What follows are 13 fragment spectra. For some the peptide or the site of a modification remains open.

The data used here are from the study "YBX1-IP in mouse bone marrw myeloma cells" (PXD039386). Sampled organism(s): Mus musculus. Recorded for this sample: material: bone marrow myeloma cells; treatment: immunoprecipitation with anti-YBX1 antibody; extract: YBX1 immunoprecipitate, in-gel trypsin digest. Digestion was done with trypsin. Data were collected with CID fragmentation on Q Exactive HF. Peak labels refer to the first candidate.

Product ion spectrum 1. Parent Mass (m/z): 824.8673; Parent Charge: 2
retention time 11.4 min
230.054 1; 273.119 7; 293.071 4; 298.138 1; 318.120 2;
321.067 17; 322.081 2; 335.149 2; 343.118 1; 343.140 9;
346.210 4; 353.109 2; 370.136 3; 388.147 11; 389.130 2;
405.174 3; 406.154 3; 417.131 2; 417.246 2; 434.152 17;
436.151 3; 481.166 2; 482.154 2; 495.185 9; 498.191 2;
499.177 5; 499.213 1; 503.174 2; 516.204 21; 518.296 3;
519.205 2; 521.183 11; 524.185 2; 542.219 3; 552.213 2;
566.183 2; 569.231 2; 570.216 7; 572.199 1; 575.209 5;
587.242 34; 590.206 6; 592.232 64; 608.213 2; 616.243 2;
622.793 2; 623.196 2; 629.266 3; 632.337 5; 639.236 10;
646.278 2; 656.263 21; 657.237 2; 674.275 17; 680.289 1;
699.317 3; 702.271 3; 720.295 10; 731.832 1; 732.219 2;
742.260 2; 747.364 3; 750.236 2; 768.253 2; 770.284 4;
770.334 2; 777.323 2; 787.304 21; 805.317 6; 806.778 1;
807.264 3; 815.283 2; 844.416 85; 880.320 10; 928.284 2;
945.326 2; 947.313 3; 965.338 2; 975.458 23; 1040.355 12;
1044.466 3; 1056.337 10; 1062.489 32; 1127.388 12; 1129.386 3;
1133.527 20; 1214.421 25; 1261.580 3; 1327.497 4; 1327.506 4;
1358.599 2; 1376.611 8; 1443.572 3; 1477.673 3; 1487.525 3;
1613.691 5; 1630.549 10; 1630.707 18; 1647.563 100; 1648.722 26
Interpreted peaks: 346.210 y3 +AQK | 417.246 y4 +A | 518.296 y5 +T | 632.337 y6 +N | 747.364 y7 +D | 844.416 y8 +P | 975.458 y9 +M | 1062.489 y10 +S | 1133.527 y11 +A | 1261.580 y12 +Q | 1376.611 y13 +D | 1477.673 y14 +T | 273.119 b2 +[+57.0215]-NT | 388.147 b3 +D | 516.204 b4 +Q | 587.242 b5 +A | 674.275 b6 +S | 805.317 b7 +M | 1358.599 y13-H2O | 370.136 b3-H2O | 498.191 b4-H2O | 499.177 b4-NH3 | 569.231 b5-H2O | 570.216 b5-NH3 | 656.263 b6-H2O | 787.304 b7-H2O | 646.278 a6 | 777.323 a7 | 1648.722 parent | 499.213 int. PDNTA
Proposed sequence: [+57.0215]-NTDQASMPDNTAAQK
Confidence: 80%
Could also be: something else - 20%

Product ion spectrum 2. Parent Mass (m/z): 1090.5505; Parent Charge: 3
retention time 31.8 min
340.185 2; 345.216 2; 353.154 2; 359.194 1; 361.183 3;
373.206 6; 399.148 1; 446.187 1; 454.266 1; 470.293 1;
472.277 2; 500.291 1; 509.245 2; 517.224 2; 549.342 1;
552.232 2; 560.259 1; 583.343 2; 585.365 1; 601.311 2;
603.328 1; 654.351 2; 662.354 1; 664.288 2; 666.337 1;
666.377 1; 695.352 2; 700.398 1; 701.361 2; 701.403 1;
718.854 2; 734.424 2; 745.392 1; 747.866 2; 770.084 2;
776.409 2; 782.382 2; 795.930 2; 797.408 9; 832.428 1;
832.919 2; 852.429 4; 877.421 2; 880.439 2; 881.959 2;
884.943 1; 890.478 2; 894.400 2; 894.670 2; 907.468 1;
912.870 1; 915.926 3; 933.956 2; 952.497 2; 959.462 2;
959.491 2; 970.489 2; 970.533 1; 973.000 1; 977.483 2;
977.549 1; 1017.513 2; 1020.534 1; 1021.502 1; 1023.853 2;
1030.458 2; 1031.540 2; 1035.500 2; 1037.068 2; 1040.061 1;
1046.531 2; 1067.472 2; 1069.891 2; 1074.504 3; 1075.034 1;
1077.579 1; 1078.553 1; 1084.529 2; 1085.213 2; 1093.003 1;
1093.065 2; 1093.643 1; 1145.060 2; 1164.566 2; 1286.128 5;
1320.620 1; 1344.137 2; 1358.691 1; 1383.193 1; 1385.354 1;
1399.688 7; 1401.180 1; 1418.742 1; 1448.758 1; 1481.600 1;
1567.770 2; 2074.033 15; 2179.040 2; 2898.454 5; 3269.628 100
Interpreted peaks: 797.408 y6 | 601.311 y10^2+ | 852.429 y14^2+ | 1399.688 y25^2+ | 373.206 b4 | 472.277 b5 +V | 585.365 b6 +L | 700.398 b7 +D | 959.462 b10 +SGD | 832.428 b17^2+ | 970.489 b19^2+ +IY | 1145.060 b22^2+ +EGY | 454.266 b5-H2O | 880.439 b18-NH3^2+ | 345.216 a4 | 1084.529 parent-H2O^3+ | 3269.628 parent
Proposed sequence: TTGIVLDSGDGVTHNVPIYEGYALPH[+57.0215]AIM[+15.9949]R
Confidence: 35%
Could also be: something else - 65%

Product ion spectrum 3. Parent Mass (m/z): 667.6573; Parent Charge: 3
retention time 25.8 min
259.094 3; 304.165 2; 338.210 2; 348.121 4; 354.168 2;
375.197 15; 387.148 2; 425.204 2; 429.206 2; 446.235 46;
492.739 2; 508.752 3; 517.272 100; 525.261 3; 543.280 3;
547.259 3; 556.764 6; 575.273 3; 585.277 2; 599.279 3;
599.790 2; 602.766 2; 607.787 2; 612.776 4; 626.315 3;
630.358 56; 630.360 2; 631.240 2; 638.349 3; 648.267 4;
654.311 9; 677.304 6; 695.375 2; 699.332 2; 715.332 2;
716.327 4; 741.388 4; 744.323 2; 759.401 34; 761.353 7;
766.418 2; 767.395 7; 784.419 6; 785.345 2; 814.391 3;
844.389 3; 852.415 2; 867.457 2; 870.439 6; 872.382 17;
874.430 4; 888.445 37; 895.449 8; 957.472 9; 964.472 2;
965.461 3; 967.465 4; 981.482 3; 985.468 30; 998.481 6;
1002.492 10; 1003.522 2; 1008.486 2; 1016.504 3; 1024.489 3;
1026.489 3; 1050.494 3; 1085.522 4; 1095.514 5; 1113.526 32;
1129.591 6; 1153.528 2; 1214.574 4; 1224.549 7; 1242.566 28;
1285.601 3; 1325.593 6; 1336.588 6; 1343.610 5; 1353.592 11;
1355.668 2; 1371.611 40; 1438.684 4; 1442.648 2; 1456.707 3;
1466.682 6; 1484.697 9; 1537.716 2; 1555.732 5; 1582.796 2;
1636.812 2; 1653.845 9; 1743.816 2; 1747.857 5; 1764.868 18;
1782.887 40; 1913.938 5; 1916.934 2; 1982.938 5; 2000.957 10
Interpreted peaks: 304.165 y2 +ER | 375.197 y3 +A | 446.235 y4 +A | 517.272 y5 +A | 630.358 y6 +L | 759.401 y7 +E | 874.430 y8 +D | 1002.492 y9 +Q | 1913.938 y17 | 957.472 y17^2+ | 1242.566 b11 | 1371.611 b12 +E | 1484.697 b13 +L | 1555.732 b14 +A | 429.206 y4-NH3 | 741.388 y7-H2O | 985.468 y9-NH3 | 492.739 y9-H2O^2+ | 981.482 b9-H2O | 1224.549 b11-H2O | 1353.592 b12-H2O | 1466.682 b13-H2O | 1537.716 b14-H2O | 1214.574 a11 | 1343.610 a12 | 1456.707 a13 | 2000.957 parent
Proposed sequence: SLE[-18.0106]ADLM[+15.9949]QLQDELAAAER
Confidence: 25%
Could also be: SLEAD[-18.0106]LM[+15.9949]QLQEDLAAAER - 5%; something else - 70%

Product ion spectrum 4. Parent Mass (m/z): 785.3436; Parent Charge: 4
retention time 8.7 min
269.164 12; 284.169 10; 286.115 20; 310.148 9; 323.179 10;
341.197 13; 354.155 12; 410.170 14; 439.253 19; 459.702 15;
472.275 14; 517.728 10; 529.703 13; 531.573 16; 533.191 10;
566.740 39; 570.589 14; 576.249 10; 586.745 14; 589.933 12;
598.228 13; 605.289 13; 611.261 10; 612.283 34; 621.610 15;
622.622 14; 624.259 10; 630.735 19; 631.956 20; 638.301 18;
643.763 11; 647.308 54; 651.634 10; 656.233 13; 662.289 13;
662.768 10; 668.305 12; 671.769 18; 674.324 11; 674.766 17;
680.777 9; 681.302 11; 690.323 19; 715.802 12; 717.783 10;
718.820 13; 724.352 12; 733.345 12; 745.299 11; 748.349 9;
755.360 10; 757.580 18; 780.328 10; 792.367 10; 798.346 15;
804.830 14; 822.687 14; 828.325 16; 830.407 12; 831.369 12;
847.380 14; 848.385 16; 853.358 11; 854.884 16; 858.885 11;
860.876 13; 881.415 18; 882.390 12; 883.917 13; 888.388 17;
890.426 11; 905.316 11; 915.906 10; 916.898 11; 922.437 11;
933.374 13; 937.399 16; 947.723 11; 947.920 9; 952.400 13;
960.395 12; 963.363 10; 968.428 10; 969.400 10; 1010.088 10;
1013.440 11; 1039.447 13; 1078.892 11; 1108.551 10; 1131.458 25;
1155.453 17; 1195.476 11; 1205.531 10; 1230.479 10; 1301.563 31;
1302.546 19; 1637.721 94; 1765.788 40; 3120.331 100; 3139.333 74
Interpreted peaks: 341.197 y2 +H[+57.0215]K | 668.305 y5 +DDP | 831.369 y6 +Y | 1131.458 y9 +GEN | 1302.546 y12 +GGG | 715.802 y14^2+ +AG | 937.399 y21^2+ | 472.275 b4 | 690.323 b15^2+ | 718.820 b16^2+ +G | 1637.721 b19 +GSG | 854.884 b20^2+ +A | 631.956 b23^3+ +AGG | 933.374 b32^3+ | 671.769 y13-NH3^2+ | 681.302 b15-H2O^2+ | 881.415 b21-H2O^2+
Proposed sequence: LKTENAGDQHGGGGGGGSGAAGGGGGENYDDPH[+57.0215]K
Confidence: 30%
Could also be: something else - 70%

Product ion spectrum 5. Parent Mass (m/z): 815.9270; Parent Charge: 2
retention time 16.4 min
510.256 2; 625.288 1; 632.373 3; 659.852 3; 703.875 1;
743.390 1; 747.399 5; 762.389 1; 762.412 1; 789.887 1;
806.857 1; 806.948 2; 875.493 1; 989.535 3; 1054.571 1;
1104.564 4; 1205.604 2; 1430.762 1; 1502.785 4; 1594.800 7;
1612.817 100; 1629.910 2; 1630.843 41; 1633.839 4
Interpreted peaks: 632.373 y6 | 747.399 y7 +D | 875.493 y8 +K | 989.535 y9 +N | 1104.564 y10 +D | 1205.604 y11 +T | 659.852 y12^2+ +I | 1502.785 y14 +PS | 510.256 b5-NH3 | 625.288 b6-NH3 | 1630.843 parent
Proposed sequence: QPSITDNKDGTVTVR
Confidence: 90%
Could also be: -
Formula: C67H115N21O26; Matched intensity: 35%; Cleavages seen: 8 of 14; From protein: Filamin-A (Flna, Q8BTM8); Taxon: Mus musculus

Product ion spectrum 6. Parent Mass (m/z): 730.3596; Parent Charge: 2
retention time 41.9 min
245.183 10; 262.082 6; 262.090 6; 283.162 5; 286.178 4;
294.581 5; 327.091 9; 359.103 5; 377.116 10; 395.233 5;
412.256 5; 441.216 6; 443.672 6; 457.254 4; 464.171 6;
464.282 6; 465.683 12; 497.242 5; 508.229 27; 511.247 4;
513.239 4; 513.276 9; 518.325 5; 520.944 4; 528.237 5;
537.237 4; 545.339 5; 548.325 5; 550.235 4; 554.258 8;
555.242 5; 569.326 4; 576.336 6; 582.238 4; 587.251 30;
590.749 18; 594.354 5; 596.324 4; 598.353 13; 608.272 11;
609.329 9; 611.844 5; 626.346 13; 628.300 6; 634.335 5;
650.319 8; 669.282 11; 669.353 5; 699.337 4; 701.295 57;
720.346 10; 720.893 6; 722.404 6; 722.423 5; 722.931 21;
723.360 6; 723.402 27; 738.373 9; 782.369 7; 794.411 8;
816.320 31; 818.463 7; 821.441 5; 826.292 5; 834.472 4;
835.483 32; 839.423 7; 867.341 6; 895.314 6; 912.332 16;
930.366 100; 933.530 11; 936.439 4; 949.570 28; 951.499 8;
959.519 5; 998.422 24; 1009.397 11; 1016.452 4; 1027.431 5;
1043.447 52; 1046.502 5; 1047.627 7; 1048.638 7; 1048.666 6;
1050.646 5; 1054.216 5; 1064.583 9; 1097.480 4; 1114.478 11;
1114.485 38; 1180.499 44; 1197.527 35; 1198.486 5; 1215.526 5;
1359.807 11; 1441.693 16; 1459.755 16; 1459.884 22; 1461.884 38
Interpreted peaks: 245.183 y2 +LL | 262.082 b2 +NM[+15.9949] | 377.116 b3 +D | 587.251 b5 +PL | 701.295 b6 +N | 816.320 b7 +D | 930.366 b8 +N | 1043.447 b9 +I | 1114.485 b10 +A | 1215.526 b11 +T | 359.103 b3-H2O | 1197.527 b11-H2O | 1198.486 b11-NH3 | 286.178 int. IAT | 554.258 int. PLNDN
Proposed sequence: NM[+15.9949]DPLNDNIATLL
Confidence: 99%
Could also be: -
Formula: C61H102N16O23S; Matched intensity: 33%; Cleavages seen: 9 of 12; From protein: Myosin-9 (Myh9, Q8VDD5); Taxon: Mus musculus

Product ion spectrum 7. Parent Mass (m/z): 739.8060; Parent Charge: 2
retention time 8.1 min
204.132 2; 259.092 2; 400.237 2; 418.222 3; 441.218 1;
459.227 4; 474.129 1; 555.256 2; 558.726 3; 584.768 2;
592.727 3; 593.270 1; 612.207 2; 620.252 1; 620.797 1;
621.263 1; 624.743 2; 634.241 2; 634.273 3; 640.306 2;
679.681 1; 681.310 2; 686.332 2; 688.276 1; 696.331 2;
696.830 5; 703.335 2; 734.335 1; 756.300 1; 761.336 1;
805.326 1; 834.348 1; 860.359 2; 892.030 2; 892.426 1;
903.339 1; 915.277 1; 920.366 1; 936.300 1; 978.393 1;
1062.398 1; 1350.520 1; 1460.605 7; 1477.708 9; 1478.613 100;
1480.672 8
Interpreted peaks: 204.132 y2 +GK | 418.222 y4 +VD | 860.359 y8 | 1350.520 y13 | 459.227 b5 | 688.276 b7 +C[+57.0215]S[-18.0106] | 1478.613 parent
Proposed sequence: KGTGDC[+57.0215]S[-18.0106]DEEVDGK
Confidence: 15%
Could also be: KGTGDC[+57.0215]SD[-18.0106]EEVDGK - 10%; KGTGDC[+57.0215]SDE[-18.0106]EVDGK - 5%; KGTGDC[+57.0215]SDEE[-18.0106]VDGK - 5%; something else - 65%
The fragments leave the site open.

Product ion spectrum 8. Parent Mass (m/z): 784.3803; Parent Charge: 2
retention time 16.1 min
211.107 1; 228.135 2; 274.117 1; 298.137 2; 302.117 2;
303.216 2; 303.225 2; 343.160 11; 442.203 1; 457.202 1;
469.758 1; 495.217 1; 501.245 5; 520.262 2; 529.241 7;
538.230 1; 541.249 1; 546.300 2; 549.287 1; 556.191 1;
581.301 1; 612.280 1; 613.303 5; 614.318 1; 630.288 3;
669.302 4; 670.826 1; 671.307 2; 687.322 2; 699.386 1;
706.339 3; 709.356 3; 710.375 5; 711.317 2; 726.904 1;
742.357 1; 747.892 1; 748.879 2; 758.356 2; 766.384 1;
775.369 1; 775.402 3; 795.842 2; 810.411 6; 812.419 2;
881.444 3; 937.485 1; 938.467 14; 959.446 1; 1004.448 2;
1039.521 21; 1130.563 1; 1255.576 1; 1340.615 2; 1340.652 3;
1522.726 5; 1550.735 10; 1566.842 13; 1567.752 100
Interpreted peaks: 303.216 y2 +KR | 546.300 y4 +QD | 709.356 y5 +Y | 810.411 y6 +T | 881.444 y7 +A | 938.467 y8 +G | 1039.521 y9 +T | 520.262 y9^2+ | 613.303 y10^2+ +W | 1340.615 y11 +D | 670.826 y11^2+ | 706.339 y12^2+ +A | 228.135 b2 +[+57.0215]-VA | 343.160 b3 +D | 529.241 b4 +W | 630.288 b5 +T | 687.322 b6 +G | 758.356 b7 +A | 612.280 b5-H2O | 669.302 b6-H2O | 1004.448 b9-H2O | 501.245 a4 | 775.369 parent-H2O^2+ | 1567.752 parent
Proposed sequence: [+57.0215]-VADWTGATYQDKR
Confidence: 85%
Could also be: something else - 15%
Formula: C68H102N20O23; Matched intensity: 72%; Cleavages seen: 10 of 12; From protein: Eukaryotic translation initiation factor 3 subunit D (Eif3d, O70194); Taxon: Mus musculus

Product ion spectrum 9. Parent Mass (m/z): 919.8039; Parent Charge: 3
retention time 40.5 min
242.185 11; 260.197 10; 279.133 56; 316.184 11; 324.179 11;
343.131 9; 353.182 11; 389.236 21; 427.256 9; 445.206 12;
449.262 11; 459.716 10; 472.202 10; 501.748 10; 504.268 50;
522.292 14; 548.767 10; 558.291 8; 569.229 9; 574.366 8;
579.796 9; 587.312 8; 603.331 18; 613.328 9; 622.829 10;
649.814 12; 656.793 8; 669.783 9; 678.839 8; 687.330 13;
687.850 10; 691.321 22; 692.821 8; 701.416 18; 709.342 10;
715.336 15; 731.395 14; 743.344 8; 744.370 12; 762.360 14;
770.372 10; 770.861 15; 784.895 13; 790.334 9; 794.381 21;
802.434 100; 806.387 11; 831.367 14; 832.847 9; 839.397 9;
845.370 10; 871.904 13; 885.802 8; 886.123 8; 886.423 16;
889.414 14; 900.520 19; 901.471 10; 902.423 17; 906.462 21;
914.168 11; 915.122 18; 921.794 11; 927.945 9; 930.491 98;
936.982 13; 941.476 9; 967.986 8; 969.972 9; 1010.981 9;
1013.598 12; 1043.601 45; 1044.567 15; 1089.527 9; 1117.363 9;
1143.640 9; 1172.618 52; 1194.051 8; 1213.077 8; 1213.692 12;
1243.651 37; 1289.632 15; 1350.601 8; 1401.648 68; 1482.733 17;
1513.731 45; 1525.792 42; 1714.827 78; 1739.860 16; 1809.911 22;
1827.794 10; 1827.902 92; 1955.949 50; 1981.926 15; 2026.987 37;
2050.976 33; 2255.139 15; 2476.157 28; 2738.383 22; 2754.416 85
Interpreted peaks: 260.197 y2 +LK | 389.236 y3 +E | 504.268 y4 +D | 603.331 y5 +V | 731.395 y6 +Q | 802.434 y7 +A | 930.491 y8 +Q | 522.292 y9^2+ +L | 1172.618 y10 +E | 1243.651 y11 +A | 579.796 b10^2+ | 1401.648 b12 +DQ | 1714.827 b15 +IAE | 1827.902 b16 +L | 1955.949 b17 +Q | 2026.987 b18 +A | 242.185 y2-H2O | 613.328 y11-H2O^2+ | 692.821 b12-NH3^2+ | 1809.911 b16-H2O | 969.972 b17-NH3^2+ | 427.256 int. IAEL | 472.202 int. DLQD
Proposed sequence: K[+57.0215]LDGETTDLQDQIAELQAQVDELK
Confidence: 30%
Could also be: KLDGE[+57.0215]TTDLQDQIAELQAQVDELK - 15%; KLDGETTD[+57.0215]LQDQIAELQAQVDELK - 10%; KLD[+57.0215]GETTDLQDQIAELQAQVDELK - 10%; something else - 35%
The fragments leave the site open.

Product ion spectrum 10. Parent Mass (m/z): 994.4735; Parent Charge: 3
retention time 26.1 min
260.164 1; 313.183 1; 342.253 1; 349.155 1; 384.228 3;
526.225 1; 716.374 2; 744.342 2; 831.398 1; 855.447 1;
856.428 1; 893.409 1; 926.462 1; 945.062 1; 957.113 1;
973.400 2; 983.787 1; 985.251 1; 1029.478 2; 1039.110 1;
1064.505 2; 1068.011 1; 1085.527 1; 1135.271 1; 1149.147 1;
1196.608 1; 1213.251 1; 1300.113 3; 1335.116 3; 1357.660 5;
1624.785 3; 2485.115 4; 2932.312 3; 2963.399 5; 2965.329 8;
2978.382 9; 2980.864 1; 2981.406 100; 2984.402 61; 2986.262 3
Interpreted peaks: 716.374 y8 | 831.398 y9 +D | 1357.660 y15 | 893.409 y19^2+ | 2485.115 y26 | 1335.116 y28^2+ +AL | 313.183 b3 +LQA | 384.228 b4 +A | 926.462 b9 | 1196.608 b12 +GGR | 1624.785 b16 | 2981.406 parent
Proposed sequence: LQAALDNEAGGRPAMEPGN[+0.9840]GSLDLGGDAAGR
Confidence: 80%
Could also be: something else - 20%

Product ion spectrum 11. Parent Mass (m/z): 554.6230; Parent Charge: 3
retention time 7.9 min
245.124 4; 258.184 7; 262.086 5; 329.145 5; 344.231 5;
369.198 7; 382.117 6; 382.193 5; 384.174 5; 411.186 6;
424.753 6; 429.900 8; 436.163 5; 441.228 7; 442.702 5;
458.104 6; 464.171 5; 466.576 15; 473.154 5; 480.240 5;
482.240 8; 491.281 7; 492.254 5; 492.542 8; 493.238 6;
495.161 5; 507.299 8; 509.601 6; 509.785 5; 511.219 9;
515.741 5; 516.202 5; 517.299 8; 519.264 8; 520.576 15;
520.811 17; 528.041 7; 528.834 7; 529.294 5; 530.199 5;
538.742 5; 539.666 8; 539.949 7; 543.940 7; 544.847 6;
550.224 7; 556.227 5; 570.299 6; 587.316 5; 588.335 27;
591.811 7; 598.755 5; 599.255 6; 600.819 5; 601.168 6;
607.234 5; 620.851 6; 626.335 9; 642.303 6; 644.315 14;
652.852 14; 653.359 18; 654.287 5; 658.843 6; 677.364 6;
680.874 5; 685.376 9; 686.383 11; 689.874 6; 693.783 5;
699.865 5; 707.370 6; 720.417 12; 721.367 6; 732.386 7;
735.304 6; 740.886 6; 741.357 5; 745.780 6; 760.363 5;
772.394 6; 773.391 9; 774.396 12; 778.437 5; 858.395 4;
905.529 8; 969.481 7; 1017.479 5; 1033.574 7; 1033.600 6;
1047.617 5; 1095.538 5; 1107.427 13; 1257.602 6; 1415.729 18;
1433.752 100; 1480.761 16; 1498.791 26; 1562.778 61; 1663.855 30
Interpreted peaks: 720.417 y6 | 905.529 y7 +K[+57.0215] | 1033.574 y8 +Q | 517.299 y8^2+ | 588.335 y10^2+ +AA | 652.852 y11^2+ +E | 1433.752 y12 +E | 1562.778 y13 +E | 258.184 y2-NH3 | 1415.729 y12-H2O | 1498.791 y13-CH4SO | 773.391 y13-NH3^2+ | 653.359 y11^2+ isotope
Proposed sequence: VEEEAAQK[+57.0215]NM[+15.9949]ALKK
Confidence: 40%
Could also be: something else - 60%

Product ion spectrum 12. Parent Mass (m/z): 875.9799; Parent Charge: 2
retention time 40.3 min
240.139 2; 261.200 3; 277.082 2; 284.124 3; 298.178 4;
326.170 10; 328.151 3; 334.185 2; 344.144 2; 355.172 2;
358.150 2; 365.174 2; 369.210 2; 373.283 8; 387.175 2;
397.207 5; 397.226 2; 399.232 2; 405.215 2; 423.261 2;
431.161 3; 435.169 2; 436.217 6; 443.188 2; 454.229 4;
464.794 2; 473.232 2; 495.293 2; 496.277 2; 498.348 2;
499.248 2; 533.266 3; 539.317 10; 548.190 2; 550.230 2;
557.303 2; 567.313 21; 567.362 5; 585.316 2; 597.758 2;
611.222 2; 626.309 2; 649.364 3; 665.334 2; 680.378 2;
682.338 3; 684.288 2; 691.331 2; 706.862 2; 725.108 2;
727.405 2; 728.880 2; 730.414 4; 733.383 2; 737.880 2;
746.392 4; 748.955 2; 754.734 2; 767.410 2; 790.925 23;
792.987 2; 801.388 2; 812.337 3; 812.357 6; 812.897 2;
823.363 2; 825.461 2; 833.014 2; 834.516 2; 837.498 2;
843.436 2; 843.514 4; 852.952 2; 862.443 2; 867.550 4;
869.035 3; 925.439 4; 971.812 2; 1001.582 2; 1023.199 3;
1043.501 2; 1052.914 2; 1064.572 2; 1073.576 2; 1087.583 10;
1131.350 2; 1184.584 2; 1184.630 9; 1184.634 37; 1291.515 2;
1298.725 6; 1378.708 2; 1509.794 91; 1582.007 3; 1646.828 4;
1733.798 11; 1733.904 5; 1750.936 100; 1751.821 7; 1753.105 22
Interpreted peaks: 373.283 y3 +LIK | 567.362 y4 +H[+57.0215] | 730.414 y5 +Y | 843.514 y6 +L | 1087.583 y8 +ED | 1184.630 y9 +P | 649.364 y10^2+ +L | 706.862 y11^2+ +D | 1509.794 y12 +P | 790.925 y13^2+ +A | 454.229 b5 | 567.313 b6 +L | 1184.584 b11 | 746.392 b13^2+ +H[+57.0215]L | 436.217 b5-H2O | 539.317 a6 | 1750.936 parent | 284.124 int. APD | 326.170 int. PDL | 397.207 int. LAPD | 812.357 int. PEDLYH[+57.0215]
Proposed sequence: GLAPDLPEDLYH[+57.0215]LIK
Confidence: 90%
Could also be: -
Formula: C81H127N19O24; Matched intensity: 58%; Cleavages seen: 11 of 14; From protein: Small ribosomal subunit protein uS15 (Rps13, P62301); Taxon: Mus musculus

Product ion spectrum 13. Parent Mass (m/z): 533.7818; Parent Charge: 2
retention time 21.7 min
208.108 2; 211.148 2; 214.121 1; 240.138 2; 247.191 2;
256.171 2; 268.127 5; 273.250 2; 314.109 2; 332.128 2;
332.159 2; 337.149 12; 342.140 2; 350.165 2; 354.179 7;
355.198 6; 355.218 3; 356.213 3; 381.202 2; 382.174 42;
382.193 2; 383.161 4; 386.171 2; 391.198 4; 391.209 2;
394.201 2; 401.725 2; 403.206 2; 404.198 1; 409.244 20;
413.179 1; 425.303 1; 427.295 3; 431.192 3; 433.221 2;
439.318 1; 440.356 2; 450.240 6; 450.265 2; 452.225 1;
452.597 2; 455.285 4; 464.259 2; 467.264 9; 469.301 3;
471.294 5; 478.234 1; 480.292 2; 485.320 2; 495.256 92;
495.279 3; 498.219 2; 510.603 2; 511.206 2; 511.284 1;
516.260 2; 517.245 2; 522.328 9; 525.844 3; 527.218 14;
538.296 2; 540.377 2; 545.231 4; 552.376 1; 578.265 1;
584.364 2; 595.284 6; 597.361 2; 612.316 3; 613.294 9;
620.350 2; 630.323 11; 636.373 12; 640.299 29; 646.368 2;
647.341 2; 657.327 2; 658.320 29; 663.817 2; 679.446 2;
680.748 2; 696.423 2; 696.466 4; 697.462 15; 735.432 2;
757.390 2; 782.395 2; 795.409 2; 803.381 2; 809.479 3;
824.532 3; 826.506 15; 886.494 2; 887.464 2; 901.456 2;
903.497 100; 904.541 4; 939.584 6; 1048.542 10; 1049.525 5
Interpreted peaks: no assignments
Proposed sequence: unidentified